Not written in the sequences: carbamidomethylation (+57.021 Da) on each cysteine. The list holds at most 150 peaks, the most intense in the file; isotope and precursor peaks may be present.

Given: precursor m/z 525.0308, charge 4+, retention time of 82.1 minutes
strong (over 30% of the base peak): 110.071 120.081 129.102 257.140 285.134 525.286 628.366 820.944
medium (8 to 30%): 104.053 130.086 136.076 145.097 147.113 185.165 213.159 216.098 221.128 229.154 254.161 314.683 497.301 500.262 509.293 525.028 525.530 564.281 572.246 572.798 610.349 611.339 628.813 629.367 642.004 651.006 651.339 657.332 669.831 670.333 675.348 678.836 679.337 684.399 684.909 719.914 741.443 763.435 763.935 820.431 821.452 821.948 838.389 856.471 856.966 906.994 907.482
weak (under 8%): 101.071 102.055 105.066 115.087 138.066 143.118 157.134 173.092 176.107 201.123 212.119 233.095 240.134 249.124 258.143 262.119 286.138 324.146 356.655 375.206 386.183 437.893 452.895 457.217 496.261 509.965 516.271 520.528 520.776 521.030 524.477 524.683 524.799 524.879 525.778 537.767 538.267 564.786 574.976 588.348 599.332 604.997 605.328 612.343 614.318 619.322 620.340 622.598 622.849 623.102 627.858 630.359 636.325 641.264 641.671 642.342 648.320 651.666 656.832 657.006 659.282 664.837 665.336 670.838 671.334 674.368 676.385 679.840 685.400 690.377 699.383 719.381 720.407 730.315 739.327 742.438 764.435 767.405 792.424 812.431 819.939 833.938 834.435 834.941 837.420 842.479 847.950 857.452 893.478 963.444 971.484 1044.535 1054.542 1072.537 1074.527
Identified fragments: y1 +K at 147.113; y3 +PM at 375.206; y5 +PR at 628.366; y5^2 at 314.683; y6 +L at 741.443; y7 +T at 842.479; y10^2 +RQQ at 627.858; y11^2 +L at 684.399; y12^2 +A at 719.914; y13^2 +S at 763.435; y13^3 at 509.293; y14^2 +D at 820.944; y15^2 +A at 856.471; y16^2 +T at 906.994; y16^3 at 604.997; b2 +HF at 285.134; b3 +T at 386.183; b4 +A at 457.217; b5 +D at 572.246; b6 +S at 659.282; b7 +A at 730.315; b9^2 +LR at 500.262; b10^2 +Q at 564.281; b12^2 +QT at 678.836; b12^3 at 452.895; b15^3 +LPR at 574.976; b17^3 +PM at 651.006; y1-H2O at 129.102; y1-NH3 at 130.086; y5-NH3 at 611.339; y14-NH3^2 at 812.431; y15-NH3^2 at 847.950; b6-H2O at 641.264; b7-H2O^2 at 356.655; b12-H2O^2 at 669.831; a2 at 257.140; prec-H2O^4 at 520.528; prec-NH3^4 at 520.776; prec^4 at 525.028; internal-TA-CO at 145.097; internal-TA at 173.092; internal-FT-CO at 221.128; internal-FT at 249.124; internal-PR at 254.161; Q immonium at 101.071; M immonium at 104.053; H immonium at 110.071; F immonium at 120.081; a2 iso1 at 258.143; b2 iso1 at 286.138; prec-NH3^4 iso1 at 521.030; b10^2 iso1 at 564.786; y16^3 iso1 at 605.328; y5-NH3 iso1 at 612.343; y5 iso1 at 629.367; b17^3 iso1 at 651.339; b12-H2O^2 iso1 at 670.333; b12-H2O^2 iso2 at 670.838; b12-H2O^2 iso3 at 671.334; b12^2 iso1 at 679.337; b12^2 iso2 at 679.840; y13^2 iso1 at 763.935; y13^2 iso2 at 764.435; y14^2 iso1 at 821.452; y14^2 iso2 at 821.948; y15^2 iso1 at 856.966
Shortlist:
#1 HFTADSALRQQTLPRPMK | 0.99
Mass error: -0.4 ppm | Intensity explained: 60% | Bond coverage: 14 of 17 | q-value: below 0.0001 | Source protein: Protein bassoon (BSN, Q9UPA5) | Position in protein: 2827-2844 | Measured neutral mass: 2096.094 Da | Order not fixed by the main ion series: H1-F2, P14-R15, P16-M17

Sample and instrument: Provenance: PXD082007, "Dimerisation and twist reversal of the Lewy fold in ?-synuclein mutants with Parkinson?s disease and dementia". Biological source: Homo sapiens. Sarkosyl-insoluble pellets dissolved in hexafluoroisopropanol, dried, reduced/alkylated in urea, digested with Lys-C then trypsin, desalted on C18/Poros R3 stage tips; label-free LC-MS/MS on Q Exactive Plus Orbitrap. Sample conditions: material: brain; extract: sarkosyl-insoluble fraction; clinical group: Parkinson's disease; method: label-free LC-MS/MS, Q Exactive Plus. Enzyme: trypsin. How were the ions fragmented? By HCD.